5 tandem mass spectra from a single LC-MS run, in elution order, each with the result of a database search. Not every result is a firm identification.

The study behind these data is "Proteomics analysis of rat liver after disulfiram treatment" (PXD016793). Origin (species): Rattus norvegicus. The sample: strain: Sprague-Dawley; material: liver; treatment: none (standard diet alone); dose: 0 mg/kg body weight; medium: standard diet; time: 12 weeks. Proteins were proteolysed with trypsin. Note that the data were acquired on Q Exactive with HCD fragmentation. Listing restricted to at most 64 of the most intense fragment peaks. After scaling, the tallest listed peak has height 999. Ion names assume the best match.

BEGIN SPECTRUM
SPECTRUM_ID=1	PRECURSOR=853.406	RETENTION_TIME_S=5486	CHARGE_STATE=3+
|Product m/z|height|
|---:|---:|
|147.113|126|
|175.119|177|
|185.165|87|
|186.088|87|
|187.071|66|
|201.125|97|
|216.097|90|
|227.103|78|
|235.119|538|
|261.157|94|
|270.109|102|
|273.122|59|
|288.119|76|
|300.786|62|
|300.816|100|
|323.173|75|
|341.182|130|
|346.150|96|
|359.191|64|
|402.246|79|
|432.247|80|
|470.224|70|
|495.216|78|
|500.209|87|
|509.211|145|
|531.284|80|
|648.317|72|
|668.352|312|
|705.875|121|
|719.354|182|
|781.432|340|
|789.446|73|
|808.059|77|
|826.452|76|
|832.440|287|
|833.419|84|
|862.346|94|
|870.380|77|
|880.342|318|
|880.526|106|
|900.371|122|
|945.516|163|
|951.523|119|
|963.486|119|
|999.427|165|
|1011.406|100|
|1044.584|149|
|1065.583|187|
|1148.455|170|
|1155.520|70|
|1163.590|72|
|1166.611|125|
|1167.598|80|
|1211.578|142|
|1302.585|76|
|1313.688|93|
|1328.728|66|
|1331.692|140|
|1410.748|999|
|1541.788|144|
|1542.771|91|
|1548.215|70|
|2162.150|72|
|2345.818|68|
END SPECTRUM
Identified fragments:
- y1, 175.119
- y3, 402.246
- y4, 531.284
- y5, 668.352
- y6, 781.432
- y8, 951.523
- y9, 1065.583
- y10, 1166.611
- y11, 1313.688
- y12, 1410.748
- y12^2, 705.875
- y13, 1541.788
- b2, 235.119
- b9^2, 509.211
- b10, 1148.455
- y7-NH3^2, 432.247
- b3-H2O, 346.150
- b8-H2O, 862.346
- b9-H2O, 999.427
- b9-H2O^2, 500.209
- internal NA, 186.088
- internal AD, 187.071
- internal TN, 216.097
- internal PE, 227.103
Leading candidate: HPEMADQAHMPFTNAVIHEVQR
P(correct): 0.99
PTMs: none | Chemical formula: C110H168N34O33S2 | Intensity explained: 52% | Cleavages seen: 12 of 21 | Organism: Rattus norvegicus | Neutral mass: 2557.196 Da

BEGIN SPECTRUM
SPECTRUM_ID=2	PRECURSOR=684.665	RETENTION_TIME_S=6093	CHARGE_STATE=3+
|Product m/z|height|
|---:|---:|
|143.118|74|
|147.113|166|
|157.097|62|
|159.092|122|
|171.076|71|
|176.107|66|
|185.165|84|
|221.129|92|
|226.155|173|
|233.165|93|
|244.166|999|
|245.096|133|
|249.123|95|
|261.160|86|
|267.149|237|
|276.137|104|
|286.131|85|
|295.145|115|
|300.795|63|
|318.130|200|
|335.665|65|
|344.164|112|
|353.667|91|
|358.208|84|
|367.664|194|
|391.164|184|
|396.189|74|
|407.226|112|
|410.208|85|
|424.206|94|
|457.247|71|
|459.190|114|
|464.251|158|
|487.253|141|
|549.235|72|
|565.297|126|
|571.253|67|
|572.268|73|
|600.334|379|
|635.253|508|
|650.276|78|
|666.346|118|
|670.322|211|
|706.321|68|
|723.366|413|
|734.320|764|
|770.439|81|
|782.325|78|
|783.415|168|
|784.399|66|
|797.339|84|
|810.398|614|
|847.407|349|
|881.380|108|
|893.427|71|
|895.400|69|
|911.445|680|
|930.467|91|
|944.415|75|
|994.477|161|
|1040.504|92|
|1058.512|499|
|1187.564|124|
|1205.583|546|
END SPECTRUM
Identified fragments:
- y1, 147.113
- y2, 244.166
- y3, 407.226
- y4, 464.251
- y5, 565.297
- y6, 666.346
- y7, 723.366
- y8, 810.398
- y9, 911.445
- y10, 1058.512
- y11, 1205.583
- b2, 276.137
- b3, 391.164
- b5, 635.253
- b5^2, 318.130
- b6, 734.320
- b6^2, 367.664
- b7, 847.407
- b7^2, 424.206
- b8, 994.477
- y2-H2O, 226.155
- y9-H2O, 893.427
- y10-H2O, 1040.504
- y11-H2O, 1187.564
- b5-CH4SO, 571.253
- b6-CH4SO, 670.322
- a6, 706.321
- internal FT-CO, 221.129
- internal IF-CO, 233.165
- internal PM(ox), 245.096
- internal FT, 249.123
- internal IF, 261.160
- internal FF-CO, 267.149
- internal FF, 295.145
- internal PM(ox)V, 344.164
- internal FFT, 396.189
- internal PM(ox)VI, 457.247
- internal DPM(ox)V, 459.190
Leading candidate: M(ox)KDPM(ox)VIFFTSGTTGYPK
P(correct): 0.99
PTMs: oxidation on M1 and oxidation on M5 | Chemical formula: C93H142N20O28S2 | Intensity explained: 78% | Cleavages seen: 15 of 17 | Neutral mass: 2050.973 Da

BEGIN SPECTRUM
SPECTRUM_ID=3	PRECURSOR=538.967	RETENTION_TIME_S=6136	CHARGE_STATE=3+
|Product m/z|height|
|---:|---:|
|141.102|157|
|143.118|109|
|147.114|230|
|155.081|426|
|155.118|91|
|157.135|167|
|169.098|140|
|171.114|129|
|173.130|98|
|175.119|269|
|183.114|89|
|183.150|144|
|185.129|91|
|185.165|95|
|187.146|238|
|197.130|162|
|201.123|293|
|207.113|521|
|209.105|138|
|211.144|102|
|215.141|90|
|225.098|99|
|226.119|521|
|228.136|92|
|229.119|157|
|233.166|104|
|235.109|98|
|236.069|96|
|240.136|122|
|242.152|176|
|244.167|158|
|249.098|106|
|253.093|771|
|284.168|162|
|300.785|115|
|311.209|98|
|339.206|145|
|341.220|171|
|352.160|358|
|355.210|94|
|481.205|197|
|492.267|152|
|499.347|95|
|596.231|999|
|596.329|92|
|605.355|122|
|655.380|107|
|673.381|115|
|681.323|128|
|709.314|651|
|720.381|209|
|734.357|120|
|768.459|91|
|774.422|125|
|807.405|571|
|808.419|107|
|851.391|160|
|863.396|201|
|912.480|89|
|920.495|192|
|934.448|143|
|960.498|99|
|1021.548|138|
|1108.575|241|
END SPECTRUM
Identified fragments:
- y1, 147.114
- y6, 734.357
- b2, 171.114
- b6, 655.380
- b7, 768.459
- a2, 143.118
Leading candidate: VADKIQLINNMLDK
P(correct): 0.45
Neutral mass: 1613.879 Da

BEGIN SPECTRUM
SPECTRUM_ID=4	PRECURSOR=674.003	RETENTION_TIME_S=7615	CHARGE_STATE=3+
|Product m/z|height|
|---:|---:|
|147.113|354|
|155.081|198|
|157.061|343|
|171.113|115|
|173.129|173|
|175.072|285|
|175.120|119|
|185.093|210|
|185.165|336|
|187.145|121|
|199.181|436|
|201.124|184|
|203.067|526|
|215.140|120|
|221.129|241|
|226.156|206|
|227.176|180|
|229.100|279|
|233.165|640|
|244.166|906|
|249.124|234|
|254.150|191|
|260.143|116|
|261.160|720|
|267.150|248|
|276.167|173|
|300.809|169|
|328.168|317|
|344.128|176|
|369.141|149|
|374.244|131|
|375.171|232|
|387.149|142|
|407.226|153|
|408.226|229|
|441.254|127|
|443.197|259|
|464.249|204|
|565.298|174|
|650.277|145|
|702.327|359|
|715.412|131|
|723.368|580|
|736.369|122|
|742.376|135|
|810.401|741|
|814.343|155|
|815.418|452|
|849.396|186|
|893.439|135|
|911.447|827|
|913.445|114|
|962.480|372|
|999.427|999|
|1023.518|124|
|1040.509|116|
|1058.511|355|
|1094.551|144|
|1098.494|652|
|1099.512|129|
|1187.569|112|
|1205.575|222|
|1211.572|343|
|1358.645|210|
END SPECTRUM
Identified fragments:
- y1, 147.113
- y2, 244.166
- y3, 407.226
- y4, 464.249
- y5, 565.298
- y7, 723.368
- y8, 810.401
- y9, 911.447
- y10, 1058.511
- y11, 1205.575
- b2, 260.143
- b3, 375.171
- b6, 702.327
- b7, 815.418
- b8, 962.480
- y2-H2O, 226.156
- y9-H2O, 893.439
- y10-H2O, 1040.509
- y11-H2O, 1187.569
- internal PMV, 328.168
- internal DPM, 344.128
- internal IFF, 408.226
- internal PMVI, 441.254
- internal DPMV, 443.197
Leading candidate: MKDPMVIFFTSGTTGYPK
P(correct): 0.99
PTMs: none | Chemical formula: C93H142N20O26S2 | Intensity explained: 43% | Cleavages seen: 13 of 17 | Neutral mass: 2018.987 Da

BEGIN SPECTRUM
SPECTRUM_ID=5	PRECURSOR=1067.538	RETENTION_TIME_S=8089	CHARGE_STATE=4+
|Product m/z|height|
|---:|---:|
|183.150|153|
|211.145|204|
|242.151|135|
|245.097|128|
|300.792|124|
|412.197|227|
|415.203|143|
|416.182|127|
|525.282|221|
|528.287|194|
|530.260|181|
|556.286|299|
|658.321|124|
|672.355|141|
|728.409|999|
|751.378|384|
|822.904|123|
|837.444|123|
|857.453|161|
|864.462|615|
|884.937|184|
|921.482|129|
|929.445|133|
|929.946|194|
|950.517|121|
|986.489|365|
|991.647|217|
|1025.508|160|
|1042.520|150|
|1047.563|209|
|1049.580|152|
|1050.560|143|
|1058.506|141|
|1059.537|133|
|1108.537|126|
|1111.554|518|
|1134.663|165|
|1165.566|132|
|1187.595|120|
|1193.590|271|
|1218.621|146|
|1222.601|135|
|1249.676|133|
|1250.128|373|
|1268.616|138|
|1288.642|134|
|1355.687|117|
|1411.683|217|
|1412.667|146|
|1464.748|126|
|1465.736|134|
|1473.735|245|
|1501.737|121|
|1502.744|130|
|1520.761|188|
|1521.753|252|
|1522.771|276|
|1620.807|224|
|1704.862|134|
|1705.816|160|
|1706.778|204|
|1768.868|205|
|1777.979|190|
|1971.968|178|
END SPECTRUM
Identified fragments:
- y6, 672.355
- y10, 1111.554
- y13, 1411.683
- y16, 1768.868
- y16^2, 884.937
- b5, 556.286
- b11, 1025.508
- b15, 1501.737
- b15^2, 751.378
- b18^2, 929.946
- b19, 1971.968
- b19^2, 986.489
- b21^2, 1108.537
- b23^2, 1193.590
- b24^2, 1250.128
- b36^3, 1268.616
- y10-CH4SO, 1047.563
- y11-NH3, 1222.601
- y16-CH4SO, 1704.862
- internal GIPM(ox), 415.203
- internal PM(ox)IGI, 528.287
- internal PLFGD, 530.260
- internal PLFGDQ, 658.321
- b15 iso1, 1502.744
Leading candidate: AFVTHGGANGLYEAIYHGIPM(ox)IGIPLFGDQPDNIAHM(ox)VAK
P(correct): 0.90
PTMs: oxidation on M21 and oxidation on M37 | Chemical formula: C194H292N50O55S2 | Intensity explained: 40% | Cleavages seen: 12 of 39 | Neutral mass: 4266.123 Da